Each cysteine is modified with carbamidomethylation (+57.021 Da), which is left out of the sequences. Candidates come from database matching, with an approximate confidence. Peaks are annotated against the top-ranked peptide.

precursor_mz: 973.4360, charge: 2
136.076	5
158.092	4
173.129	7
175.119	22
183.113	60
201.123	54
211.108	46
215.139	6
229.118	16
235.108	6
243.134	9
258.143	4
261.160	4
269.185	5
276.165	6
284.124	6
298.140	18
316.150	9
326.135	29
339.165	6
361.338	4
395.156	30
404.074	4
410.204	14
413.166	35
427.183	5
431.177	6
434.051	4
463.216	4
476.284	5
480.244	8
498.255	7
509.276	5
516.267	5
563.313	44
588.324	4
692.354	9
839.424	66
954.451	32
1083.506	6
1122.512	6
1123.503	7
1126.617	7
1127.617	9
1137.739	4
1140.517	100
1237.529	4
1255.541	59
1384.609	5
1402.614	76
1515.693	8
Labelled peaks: y1 (175.119); y2 (276.165); y4 (476.284); y5 (563.313); y6 (692.354); y7 (839.424); y8 (954.451); y10 (1140.517); y11 (1255.541); y12 (1402.614); y13 (1515.693); b2 (229.118); b4 (431.177); y1-NH3 (158.092); y10-H2O (1122.512); y11-H2O (1237.529); y12-H2O (1384.609); b2-H2O (211.108); b3-H2O (326.135); b4-H2O (413.166); a2 (201.123); a3 (316.150); internal-LT (215.139); internal-LF (261.160); internal-DSLF (463.216)
Candidates:
- EVDSLFDGEDFESSLTR: confident
Modifications: none; Chemical formula: C83H124N20O34; Error: -0.7 ppm; Matched intensity: 72%; Bonds covered: 12 of 16; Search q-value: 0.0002; Neutral mass: 1944.857 Da; Cleavage: one end was not made by the enzyme; Stretches of unproven order: E1-V2, D3-S4, G8-E9, S14-L15

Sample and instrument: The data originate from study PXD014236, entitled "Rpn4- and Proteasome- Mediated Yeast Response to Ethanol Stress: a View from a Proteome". The analysed material came from Saccharomyces cerevisiae. Conditions of this sample: medium: YPD. Enzyme: trypsin. Instrument | Q Exactive HF.